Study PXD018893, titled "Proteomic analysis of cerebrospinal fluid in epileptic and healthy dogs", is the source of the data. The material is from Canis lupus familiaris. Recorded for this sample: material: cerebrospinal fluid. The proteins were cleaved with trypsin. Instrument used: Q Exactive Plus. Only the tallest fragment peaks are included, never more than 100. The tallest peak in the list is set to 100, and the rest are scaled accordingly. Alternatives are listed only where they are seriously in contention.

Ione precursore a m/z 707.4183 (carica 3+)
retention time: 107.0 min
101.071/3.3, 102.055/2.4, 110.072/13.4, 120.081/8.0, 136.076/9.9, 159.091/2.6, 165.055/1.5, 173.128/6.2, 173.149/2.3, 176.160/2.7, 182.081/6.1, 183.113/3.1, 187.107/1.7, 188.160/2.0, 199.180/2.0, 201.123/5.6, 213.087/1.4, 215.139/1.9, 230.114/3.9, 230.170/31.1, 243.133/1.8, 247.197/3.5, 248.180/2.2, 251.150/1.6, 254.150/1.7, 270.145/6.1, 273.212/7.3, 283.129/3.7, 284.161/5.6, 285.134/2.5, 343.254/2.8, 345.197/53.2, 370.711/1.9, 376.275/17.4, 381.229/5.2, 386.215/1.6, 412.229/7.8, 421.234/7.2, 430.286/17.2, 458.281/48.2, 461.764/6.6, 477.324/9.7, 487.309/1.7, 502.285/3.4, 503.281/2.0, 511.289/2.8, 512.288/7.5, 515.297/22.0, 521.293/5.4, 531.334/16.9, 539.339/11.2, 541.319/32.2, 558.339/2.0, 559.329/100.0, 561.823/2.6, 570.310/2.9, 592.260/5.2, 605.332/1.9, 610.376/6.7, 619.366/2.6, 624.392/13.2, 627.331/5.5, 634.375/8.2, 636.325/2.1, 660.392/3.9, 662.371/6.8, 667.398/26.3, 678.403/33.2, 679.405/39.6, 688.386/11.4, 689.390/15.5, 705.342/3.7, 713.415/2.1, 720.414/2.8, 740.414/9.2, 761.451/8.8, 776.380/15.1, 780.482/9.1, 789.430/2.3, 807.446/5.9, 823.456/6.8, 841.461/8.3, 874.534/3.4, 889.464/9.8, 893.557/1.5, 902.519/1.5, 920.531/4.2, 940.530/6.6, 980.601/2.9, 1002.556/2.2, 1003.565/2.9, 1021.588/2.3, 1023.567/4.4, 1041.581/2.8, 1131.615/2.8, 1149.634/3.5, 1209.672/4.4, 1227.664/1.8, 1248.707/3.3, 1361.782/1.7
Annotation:
y1+ +K(+229.16): 376.275
y2+ +Y: 539.339
y3+ +A: 610.376
y4+ +G: 667.398
y5+ +I: 780.482
y7+ +SL: 980.601
b4+: 570.310
b5+ +G: 627.331
b6+ +L: 740.414
b7+ +T: 841.461
b8+ +V: 940.530
b9+ +T: 1041.581
y8-H2O++: 531.334
b7-H2O+: 823.456
b9-H2O+: 1023.567
b11-H2O+: 1209.672
E immonium: 102.055
Y immonium: 136.076
whole tag: 230.170
Putative peptide: (+229.16)-GPGEGLTVTVSLIGAYK(+229.16)
Confidence in the match: near certain
Elemental formula: C91[13C]8H164N20[15N]2O28 | Monoisotopic mass: 2119.2295 Da | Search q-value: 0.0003 | Protein match: Procollagen C-endopeptidase enhancer (PCOLCE, A0A8C0YXT5) | Residues: 383-399 | Order not shown by the fragments: G1-E4, S11-L12
Probable second peptide in the scan: (+229.16)-LFETSITQVIHFTK(+229.16) (3+), giving y2+ 477.324, b3+ 619.366, y3+ 624.392, b4+ 720.414, y4+ 761.451, b5+ 807.446, y5+ 874.534, b6+ 920.531, b8+ 1149.634, b9+ 1248.707, b10+ 1361.782